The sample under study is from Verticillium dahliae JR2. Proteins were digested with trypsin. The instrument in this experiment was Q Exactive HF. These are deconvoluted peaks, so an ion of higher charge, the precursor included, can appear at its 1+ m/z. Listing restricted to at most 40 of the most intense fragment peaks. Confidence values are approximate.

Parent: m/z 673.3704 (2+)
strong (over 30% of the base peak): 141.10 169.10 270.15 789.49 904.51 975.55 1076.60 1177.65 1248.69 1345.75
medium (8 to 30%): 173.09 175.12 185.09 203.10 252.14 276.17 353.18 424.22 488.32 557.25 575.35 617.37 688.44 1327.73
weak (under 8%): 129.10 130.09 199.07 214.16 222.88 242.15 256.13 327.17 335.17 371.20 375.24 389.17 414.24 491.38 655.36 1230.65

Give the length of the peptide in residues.
Residue count: 13.

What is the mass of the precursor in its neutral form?
Using (m/z − 1.00728) × 2, the mass is 1344.726 Da.

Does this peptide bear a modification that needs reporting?
None to report.

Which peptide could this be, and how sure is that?
PATTADTLSLVTR (0.99)

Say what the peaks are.
141.10 → a(2)+
169.10 → b(2)+
173.09 → AT internal
175.12 → y(1)+
185.09 → TT-H2O internal
203.10 → TT internal
242.15 → a(3)+
252.14 → b(3)-H2O+
270.15 → b(3)+
276.17 → y(2)+
353.18 → b(4)-H2O+
371.20 → b(4)+
375.24 → y(3)+
389.17 → TTAD internal
424.22 → b(5)-H2O+
488.32 → y(4)+
557.25 → b(6)+
575.35 → y(5)+
688.44 → y(6)+
789.49 → y(7)+
904.51 → y(8)+
975.55 → y(9)+
1076.60 → y(10)+
1177.65 → y(11)+
1248.69 → y(12)+

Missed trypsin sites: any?
No missed cleavages.

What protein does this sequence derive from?
MPN domain-containing protein (BJF96_g1244, A0A366PLS8), residues 2 to 14.

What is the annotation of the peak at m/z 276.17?
m/z 276.17 is y(2)+: the last 2 residues (TR), charge 1+.

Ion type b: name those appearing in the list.
b2, b3, b4 and b6.